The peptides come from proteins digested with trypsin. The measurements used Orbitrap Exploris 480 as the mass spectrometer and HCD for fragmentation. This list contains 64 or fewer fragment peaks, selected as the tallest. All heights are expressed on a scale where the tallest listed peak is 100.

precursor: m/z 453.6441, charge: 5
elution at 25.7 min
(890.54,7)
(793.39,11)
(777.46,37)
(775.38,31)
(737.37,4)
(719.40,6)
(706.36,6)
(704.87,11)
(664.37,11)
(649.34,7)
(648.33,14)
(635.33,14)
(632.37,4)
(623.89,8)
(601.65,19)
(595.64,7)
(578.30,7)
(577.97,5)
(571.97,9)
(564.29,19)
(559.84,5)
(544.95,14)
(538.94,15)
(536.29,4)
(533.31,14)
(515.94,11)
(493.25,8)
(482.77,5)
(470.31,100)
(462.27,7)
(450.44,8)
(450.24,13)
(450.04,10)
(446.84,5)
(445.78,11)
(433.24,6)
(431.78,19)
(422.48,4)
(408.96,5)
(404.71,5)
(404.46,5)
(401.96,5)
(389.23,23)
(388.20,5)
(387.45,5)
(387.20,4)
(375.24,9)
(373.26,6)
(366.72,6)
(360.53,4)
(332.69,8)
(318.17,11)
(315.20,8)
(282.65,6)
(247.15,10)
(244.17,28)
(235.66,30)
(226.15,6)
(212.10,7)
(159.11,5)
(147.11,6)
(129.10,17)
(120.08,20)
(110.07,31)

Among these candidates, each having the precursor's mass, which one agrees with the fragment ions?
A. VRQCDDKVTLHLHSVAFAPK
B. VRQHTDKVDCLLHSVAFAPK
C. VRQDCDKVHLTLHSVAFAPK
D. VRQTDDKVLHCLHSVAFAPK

Best fit: B
b and y ion matches: 13 for A, 17 for B, 13 for C and 13 for D.

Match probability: 99%
Interpreted peaks:
147.11 y1
244.17 y2
315.20 y3
462.27 y4
533.31 y5
632.37 y6
719.40 y7
737.37 b6
433.24 b7^2+
482.77 b8^2+
360.53 b9^3+
648.33 b11^2+
704.87 b12^2+
515.94 b13^3+
544.95 b14^3+
577.97 b15^3+
601.65 b16^3+
129.10 y1-H2O
226.15 y2-H2O
120.08 b2-NH3^2+
450.04 parent-H2O^5+
450.24 parent-NH3^5+
387.20 int. AFAP
110.07 Imm-H
450.44 parent-NH3^5+ isotope
578.30 b15^3+ isotope
Likely co-fragmented peptide: LKGHLDLIPVVR (3+), giving y3 373.26, y4 470.31, b6 664.37, b7 777.46, b8 890.54